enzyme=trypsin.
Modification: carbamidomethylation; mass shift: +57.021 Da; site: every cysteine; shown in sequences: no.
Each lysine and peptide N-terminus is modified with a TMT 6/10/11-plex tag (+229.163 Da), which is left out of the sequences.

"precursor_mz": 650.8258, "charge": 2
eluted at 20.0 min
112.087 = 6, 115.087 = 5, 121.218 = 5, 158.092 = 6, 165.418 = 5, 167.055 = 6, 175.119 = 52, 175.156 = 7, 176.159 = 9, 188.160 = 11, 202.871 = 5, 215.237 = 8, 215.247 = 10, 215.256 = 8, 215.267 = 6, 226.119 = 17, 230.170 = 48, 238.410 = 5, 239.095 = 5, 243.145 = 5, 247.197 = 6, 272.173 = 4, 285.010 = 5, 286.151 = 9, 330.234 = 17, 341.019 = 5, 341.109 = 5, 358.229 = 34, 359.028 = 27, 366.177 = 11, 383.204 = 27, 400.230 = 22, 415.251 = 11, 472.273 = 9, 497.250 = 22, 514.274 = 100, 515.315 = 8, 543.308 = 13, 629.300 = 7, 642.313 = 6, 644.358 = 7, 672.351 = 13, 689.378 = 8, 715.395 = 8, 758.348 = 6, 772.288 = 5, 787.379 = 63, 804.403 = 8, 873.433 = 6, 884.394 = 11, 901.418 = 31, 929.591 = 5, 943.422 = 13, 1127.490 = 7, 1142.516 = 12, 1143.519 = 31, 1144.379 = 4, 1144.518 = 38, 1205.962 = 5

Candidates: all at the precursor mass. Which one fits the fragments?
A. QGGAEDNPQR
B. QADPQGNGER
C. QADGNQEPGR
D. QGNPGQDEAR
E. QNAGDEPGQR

Final answer: A, QGGAEDNPQR.

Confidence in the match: 0.99
Identified fragments: {"112.09": "immonium R-NH3", "158.09": "y1-NH3+", "175.12": "y1+", "226.12": "internal-PQ", "230.17": "tag ion", "286.15": "y2-NH3+", "330.23": "a1+", "358.23": "b1+", "383.20": "y3-NH3+", "400.23": "y3+", "415.25": "b2+", "472.27": "b3+", "497.25": "y4-NH3+", "514.27": "y4+", "515.32": "a4+", "543.31": "b4+", "629.30": "y5+", "642.31": "precursor-NH3++", "644.36": "a5+", "672.35": "b5+", "758.35": "y6+", "787.38": "b6+", "873.43": "a7+", "884.39": "b7-NH3+", "901.42": "b7+", "943.42": "y9+"}